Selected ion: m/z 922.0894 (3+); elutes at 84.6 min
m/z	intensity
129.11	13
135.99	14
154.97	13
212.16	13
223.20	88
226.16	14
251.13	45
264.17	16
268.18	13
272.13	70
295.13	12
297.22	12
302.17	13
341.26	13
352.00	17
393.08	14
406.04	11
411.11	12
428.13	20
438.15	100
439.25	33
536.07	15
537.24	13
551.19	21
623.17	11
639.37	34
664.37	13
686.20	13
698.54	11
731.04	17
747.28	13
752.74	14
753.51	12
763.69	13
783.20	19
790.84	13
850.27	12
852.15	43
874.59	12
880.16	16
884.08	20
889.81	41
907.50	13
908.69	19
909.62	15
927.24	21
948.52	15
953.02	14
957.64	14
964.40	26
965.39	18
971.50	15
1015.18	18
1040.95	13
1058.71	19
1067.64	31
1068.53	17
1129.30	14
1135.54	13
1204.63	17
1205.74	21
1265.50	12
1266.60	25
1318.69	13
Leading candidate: HIC(cam)NNPNNPQC(cam)LHC(cam)GSVIIPS(ph)PR
Probability: 99%
Next best: n/a
Mods: carbamidomethylation on C3, carbamidomethylation on C11, carbamidomethylation on C14 and phosphorylation on S21
Chemical formula: C111H179N38O37PS3
Explained intensity: 51%
Backbone bonds with an ion: 8 of 22
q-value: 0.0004
Source protein: Type 2A phosphatase activator TIP41 (TIP41, Q12199)
Protein's organism: Saccharomyces cerevisiae
Order not shown by the fragments: H1-I2, N4-P6, P9-G15, S16-I18, I19-S21, P22-R23
Assigned peaks: 223.20 a2, 251.13 b2, 272.13 y2, 341.26 y3-H3PO4, 393.08 b3-H2O, 411.11 b3, 438.15 y4-H3PO4, 536.07 y4 or y14-H3PO4+++, 639.37 b5 or y16+++, 664.37 y6-H3PO4, 850.27 b7, 852.15 y15-H3PO4++ or y14++, 889.81 prec-H3PO4+++, 907.50 y9-H3PO4, 948.52 y8, 964.40 b8, 965.39 b8 13C, 1015.18 y17++, 1058.71 b18++, 1067.64 y10-H3PO4, 1068.53 y10-H3PO4 13C, 1204.63 y11-H3PO4

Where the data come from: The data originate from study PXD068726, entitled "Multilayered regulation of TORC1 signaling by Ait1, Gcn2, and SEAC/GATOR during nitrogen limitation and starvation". Origin (species): Saccharomyces cerevisiae. The study examines how the TORC1 regulators Ait1, Gcn2 and SEAC/GATOR tune TORC1 signalling in budding yeast as cells shift from glutamine to proline medium and then to complete nitrogen starvation. Phosphoproteomics, with total protein measured from the enrichment flow-through, is compared across mutant strains and nitrogen conditions. Proteins were subjected to digestion with trypsin. Data acquired on Orbitrap Fusion Lumos. Fragment m/z values are accurate only to about 0.5.